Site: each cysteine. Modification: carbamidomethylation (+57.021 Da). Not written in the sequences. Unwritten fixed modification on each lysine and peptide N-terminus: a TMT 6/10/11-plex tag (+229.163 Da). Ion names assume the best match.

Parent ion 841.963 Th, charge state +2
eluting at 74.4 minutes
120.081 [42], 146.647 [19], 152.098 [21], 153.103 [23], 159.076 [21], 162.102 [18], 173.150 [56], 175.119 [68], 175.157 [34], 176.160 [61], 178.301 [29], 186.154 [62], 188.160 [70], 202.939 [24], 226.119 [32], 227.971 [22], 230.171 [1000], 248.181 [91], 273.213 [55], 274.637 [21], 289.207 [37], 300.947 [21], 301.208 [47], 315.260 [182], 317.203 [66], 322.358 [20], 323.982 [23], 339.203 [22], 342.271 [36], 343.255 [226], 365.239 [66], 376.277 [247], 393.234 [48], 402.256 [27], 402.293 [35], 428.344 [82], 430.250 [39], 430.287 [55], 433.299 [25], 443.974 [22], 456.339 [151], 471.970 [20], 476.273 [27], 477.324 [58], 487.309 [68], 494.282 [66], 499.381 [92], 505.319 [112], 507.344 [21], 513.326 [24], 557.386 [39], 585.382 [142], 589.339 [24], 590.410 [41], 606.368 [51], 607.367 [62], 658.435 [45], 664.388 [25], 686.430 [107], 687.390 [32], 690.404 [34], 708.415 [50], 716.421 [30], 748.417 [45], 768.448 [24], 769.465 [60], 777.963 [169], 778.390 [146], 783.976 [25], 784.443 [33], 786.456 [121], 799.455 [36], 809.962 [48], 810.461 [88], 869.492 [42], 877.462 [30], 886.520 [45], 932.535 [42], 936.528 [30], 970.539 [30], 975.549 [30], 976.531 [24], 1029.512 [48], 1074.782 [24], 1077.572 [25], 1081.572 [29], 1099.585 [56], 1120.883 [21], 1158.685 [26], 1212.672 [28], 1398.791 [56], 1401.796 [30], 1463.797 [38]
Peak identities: y(1) (376.277), y(2) (505.319), y(3) (606.368), b(1) (343.255), b(2) (456.339), b(3) (585.382), b(4) (686.430), y(2)-H2O (487.309), y(3)-NH3 (589.339), y(5)-CH4SO (786.456), b(5)-CH4SO (769.465), a(1) (315.260), a(2) (428.344), a(3) (557.386), a(4) (658.435), prec-CH4SO++ (809.962), whole tag (230.171), prec-CH4SO++ M+1 (810.461)
Best match: IIETM[Oxidation]PM[Oxidation]TEK, very high, 99%
Modified residues: oxidation on M5 and oxidation on M7
Calculated monoisotopic mass: 1681.9036 Da
Intensity explained: 48%
Bond coverage: 7 of 9
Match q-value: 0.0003
Precursor neutral mass: 1681.911 Da
Order not shown by the fragments: M5-M7

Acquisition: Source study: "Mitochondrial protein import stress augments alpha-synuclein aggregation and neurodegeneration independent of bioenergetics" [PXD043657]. The origin of the sample is Mus musculus. Experimental condition: material: spinal cord, Triton X-100 insoluble fraction; extract: 0.5% Triton X-100 insoluble fraction. Protease: trypsin. The instrument used was Orbitrap Fusion Lumos.